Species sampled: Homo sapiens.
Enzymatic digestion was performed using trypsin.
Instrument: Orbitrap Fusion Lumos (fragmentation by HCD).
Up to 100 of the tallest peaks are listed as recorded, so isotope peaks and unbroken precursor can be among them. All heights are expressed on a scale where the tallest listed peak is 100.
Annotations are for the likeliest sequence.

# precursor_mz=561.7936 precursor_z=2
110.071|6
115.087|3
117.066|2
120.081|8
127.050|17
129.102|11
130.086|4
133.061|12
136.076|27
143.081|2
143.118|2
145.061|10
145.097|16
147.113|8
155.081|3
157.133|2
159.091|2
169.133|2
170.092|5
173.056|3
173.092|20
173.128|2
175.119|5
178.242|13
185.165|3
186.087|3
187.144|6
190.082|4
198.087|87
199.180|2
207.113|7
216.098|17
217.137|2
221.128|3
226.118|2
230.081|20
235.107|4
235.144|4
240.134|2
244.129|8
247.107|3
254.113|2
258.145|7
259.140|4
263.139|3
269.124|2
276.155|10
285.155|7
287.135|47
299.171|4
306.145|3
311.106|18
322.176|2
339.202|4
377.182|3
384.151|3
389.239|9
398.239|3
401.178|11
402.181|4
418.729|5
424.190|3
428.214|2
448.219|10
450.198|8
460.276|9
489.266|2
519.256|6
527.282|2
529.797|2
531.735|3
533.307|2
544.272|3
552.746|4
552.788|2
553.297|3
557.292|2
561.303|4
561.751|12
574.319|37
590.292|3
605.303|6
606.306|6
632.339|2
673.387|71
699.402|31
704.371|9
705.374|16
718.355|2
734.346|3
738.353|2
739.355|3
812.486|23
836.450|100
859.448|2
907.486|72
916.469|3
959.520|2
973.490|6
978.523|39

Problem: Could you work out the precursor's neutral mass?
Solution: Taking the proton mass 1.00728 off the m/z and then multiplying by 2 gives 1121.573 Da.

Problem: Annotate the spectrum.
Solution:
  147.113 y1
  276.155 y2
  389.239 y3
  460.276 y4
  574.319 y5
  673.387 y6
  836.450 y7
  418.729 y7++
  907.486 y8
  978.523 y9
  145.061 b1
  216.098 b2
  287.135 b3
  450.198 b4
  734.346 b7
  129.102 y1-H2O
  130.086 y1-NH3
  258.145 y2-H2O
  557.292 y5-NH3
  198.087 b2-H2O
  269.124 b3-H2O
  117.066 a1
  259.140 a3
  552.788 prec-H2O++
  115.087 AA-CO internal
  143.081 AA internal
  186.087 NA internal
  207.113 AY-CO internal
  235.107 AY internal
  235.144 YV-CO internal
  263.139 YV internal
  285.155 VNA internal
  299.171 NAI internal
  306.145 AAY internal
  377.182 YVN internal
  398.239 VNAI internal
  428.214 NAIE internal
  448.219 AYVN internal
  136.076 Y immonium

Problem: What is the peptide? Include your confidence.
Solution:
1) (carb)-TAAYVNAIEK | 0.85